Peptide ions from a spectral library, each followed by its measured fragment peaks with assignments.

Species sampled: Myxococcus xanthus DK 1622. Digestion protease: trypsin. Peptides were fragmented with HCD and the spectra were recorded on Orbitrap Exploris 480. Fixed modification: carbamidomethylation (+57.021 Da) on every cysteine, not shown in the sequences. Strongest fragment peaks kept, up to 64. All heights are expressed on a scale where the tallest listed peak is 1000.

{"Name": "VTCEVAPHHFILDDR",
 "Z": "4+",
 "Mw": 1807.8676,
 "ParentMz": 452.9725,
 "masses": [262.085, 288.137, 290.083, 290.146, 300.119, 304.127, 322.141, 361.155, 362.182, 366.746, 372.181, 375.202, 383.866, 389.147, 390.177, 391.128, 405.171, 443.760, 444.256, 444.745, 458.238, 474.270, 484.326, 490.197, 503.331, 515.319, 518.257, 526.768, 530.922, 531.261, 531.583, 531.760, 536.924, 537.257, 566.287, 570.610, 573.335, 574.297, 575.295, 589.272, 610.811, 612.848, 621.814, 622.305, 631.344, 632.336, 660.348, 662.387, 663.398, 684.443, 687.378, 710.385, 715.868, 716.362, 717.436, 719.410, 724.869, 741.475, 758.414, 763.400, 778.410, 790.443, 804.883, 915.469],
 "heights": [437, 98, 282, 1000, 91, 120, 87, 86, 250, 83, 107, 118, 84, 154, 80, 151, 288, 131, 96, 79, 313, 145, 637, 245, 124, 808, 504, 375, 76, 191, 75, 265, 86, 142, 78, 75, 112, 79, 695, 74, 344, 75, 102, 134, 253, 117, 354, 203, 77, 86, 310, 86, 150, 194, 78, 639, 393, 147, 124, 81, 433, 105, 87, 510],
 "annotation": ["TC internal", "", "CE internal", "y2", "", "", "", "b3", "", "", "PHH internal", "", "y9(3+)", "CEV internal", "", "TCE internal", "y3", "", "", "", "y7(2+)", "", "", "b4", "", "", "y4", "y8(2+)", "", "", "", "", "y13(3+)", "y13(3+) 13C", "y9-H2O(2+)", "y14(3+)", "", "", "y9(2+)", "", "y10(2+)", "", "", "", "y5", "", "y11(2+)", "", "", "", "", "", "y12-H2O(2+)", "", "", "", "y12(2+)", "", "", "", "y6", "", "y13(2+)", "y7"]}
Reliability: 99%

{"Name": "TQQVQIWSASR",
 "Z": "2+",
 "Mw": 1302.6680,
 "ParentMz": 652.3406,
 "masses": [257.126, 258.145, 276.155, 283.144, 311.137, 314.117, 331.142, 332.127, 341.147, 358.171, 382.179, 383.302, 389.241, 403.163, 420.222, 457.239, 460.274, 496.387, 512.279, 512.613, 514.309, 528.784, 539.776, 603.847, 606.301, 614.332, 614.667, 620.351, 628.366, 634.435, 648.856, 677.371, 712.891, 719.382, 739.377, 741.454, 759.401, 767.919, 768.409, 776.917, 790.386, 794.917, 797.416, 812.435, 847.440, 853.417, 858.455, 869.549, 877.960, 878.460, 908.454, 924.446, 946.514, 956.577, 995.488, 1005.498, 1027.613, 1057.551, 1074.568, 1078.551, 1090.553, 1091.548, 1104.563, 1239.699],
 "heights": [70, 128, 163, 277, 130, 67, 166, 345, 72, 261, 99, 124, 118, 136, 176, 88, 66, 91, 79, 66, 78, 102, 83, 81, 375, 104, 90, 125, 509, 252, 160, 755, 1000, 326, 90, 183, 151, 189, 485, 284, 76, 133, 74, 586, 603, 191, 72, 65, 266, 322, 73, 179, 430, 175, 375, 91, 81, 105, 630, 158, 65, 66, 104, 101],
 "annotation": ["", "", "", "", "", "", "", "", "b3-NH3", "b3", "", "", "", "", "y4", "b4", "", "", "", "", "", "y9-H2O(2+)", "", "", "y5", "", "", "", "", "", "", "", "", "y6", "", "", "", "", "", "", "", "", "", "", "y7", "", "", "", "", "", "", "", "y8", "", "", "", "", "y9-NH3", "y9", "", "", "", "", ""]}
Reliability: 99%

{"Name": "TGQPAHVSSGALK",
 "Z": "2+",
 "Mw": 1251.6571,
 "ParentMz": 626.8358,
 "masses": [276.434, 287.135, 289.950, 309.656, 399.727, 402.232, 423.697, 483.772, 508.732, 517.745, 538.797, 539.286, 553.274, 558.269, 562.319, 567.276, 599.366, 617.775, 618.312, 620.977, 622.528, 622.777, 632.329, 661.387, 745.412, 798.448, 839.923, 840.431, 844.467, 966.539, 993.484, 1032.568, 1106.552],
 "heights": [74, 278, 78, 85, 103, 81, 148, 851, 150, 140, 119, 379, 225, 145, 203, 298, 203, 131, 136, 128, 211, 86, 308, 157, 260, 286, 121, 138, 138, 1000, 180, 84, 138],
 "annotation": ["", "b3", "", "", "y8(2+)", "", "", "y10(2+)", "", "", "y11-H2O(2+)", "y11-NH3(2+)", "", "", "y6", "", "", "", "", "", "", "", "", "y7", "", "y8", "", "", "", "y10", "b11", "", "b12"]}
Reliability: 99%

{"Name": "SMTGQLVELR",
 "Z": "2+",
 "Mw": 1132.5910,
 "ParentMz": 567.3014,
 "masses": [258.161, 269.125, 274.123, 283.140, 287.135, 288.203, 302.115, 320.129, 339.205, 353.221, 359.138, 367.198, 370.226, 382.208, 400.220, 417.246, 430.243, 440.752, 449.263, 449.757, 451.237, 458.270, 487.199, 510.308, 514.783, 516.315, 527.245, 558.298, 579.350, 592.781, 597.337, 600.283, 605.324, 622.322, 629.399, 639.347, 641.335, 649.322, 668.374, 686.387, 693.314, 698.857, 699.357, 716.375, 734.370, 738.415, 740.430, 744.400, 756.362, 757.462, 767.442, 797.460, 813.408, 814.480, 848.434, 869.452, 871.499, 872.482, 898.502, 915.526, 942.451, 948.488, 983.455, 1053.483],
 "heights": [39, 56, 34, 49, 145, 249, 32, 104, 62, 37, 48, 62, 75, 57, 48, 255, 58, 43, 76, 49, 103, 36, 35, 34, 52, 382, 32, 145, 30, 80, 54, 39, 33, 58, 486, 139, 41, 70, 132, 41, 30, 51, 54, 52, 39, 116, 67, 56, 32, 175, 92, 45, 65, 602, 56, 35, 36, 56, 53, 1000, 65, 32, 34, 32],
 "annotation": ["", "TGQ-H2O internal", "", "", "TGQ internal", "y2", "b3-H2O", "b3", "", "", "b4-H2O", "", "y6-H2O(2+)", "", "y3-NH3", "y3", "", "", "y8-H2O(2+)", "y8-NH3(2+)", "", "y8(2+)", "b5-H2O", "", "y9-H2O(2+)", "y4", "", "prec-H2O(2+)", "", "", "", "b6-H2O", "", "", "y5", "", "", "", "", "", "", "", "b7-H2O", "", "", "", "y6-NH3", "", "", "y6", "", "y7-NH3", "", "y7", "", "", "", "", "y8-NH3", "y8", "", "", "", ""]}
Reliability: 99%

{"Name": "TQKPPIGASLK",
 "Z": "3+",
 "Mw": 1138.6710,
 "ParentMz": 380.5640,
 "masses": [253.658, 254.151, 260.198, 262.663, 267.656, 276.661, 278.187, 280.133, 280.167, 280.201, 283.176, 292.681, 301.188, 303.216, 310.202, 310.693, 311.167, 319.205, 322.186, 323.209, 329.189, 337.189, 340.202, 343.217, 347.230, 349.167, 354.539, 358.210, 362.190, 362.886, 368.844, 375.182, 377.185, 382.207, 391.742, 391.803, 408.303, 418.267, 424.251, 437.251, 440.253, 447.279, 449.239, 450.741, 455.263, 455.790, 456.276, 465.254, 475.288, 479.262, 483.254, 510.810, 511.312, 522.310, 523.290, 534.311, 552.316, 588.370, 598.356, 611.297, 611.799, 685.426, 719.377, 782.478],
 "heights": [66, 117, 99, 230, 30, 145, 29, 26, 55, 31, 47, 41, 52, 28, 42, 70, 78, 198, 25, 87, 40, 34, 32, 45, 137, 28, 69, 39, 29, 29, 39, 57, 23, 68, 394, 26, 64, 60, 40, 76, 27, 37, 26, 25, 208, 199, 102, 47, 1000, 127, 32, 64, 151, 48, 26, 40, 51, 125, 24, 31, 39, 262, 27, 473],
 "annotation": ["", "", "y2", "", "b5-H2O(2+)", "b5(2+)", "", "", "", "", "", "", "", "", "", "", "", "", "", "KPP internal", "", "", "b3-H2O", "y7(2+)", "y3", "", "", "b3", "", "", "", "", "", "", "y8(2+)", "", "", "y4", "", "b4-H2O", "", "y9-NH3(2+)", "", "", "b4", "y9(2+)", "", "", "y5", "", "", "y10-H2O(2+)", "y10-NH3(2+)", "", "PPIGAS internal", "", "b5", "y6", "", "", "", "y7", "", "y8"]}
Reliability: 99%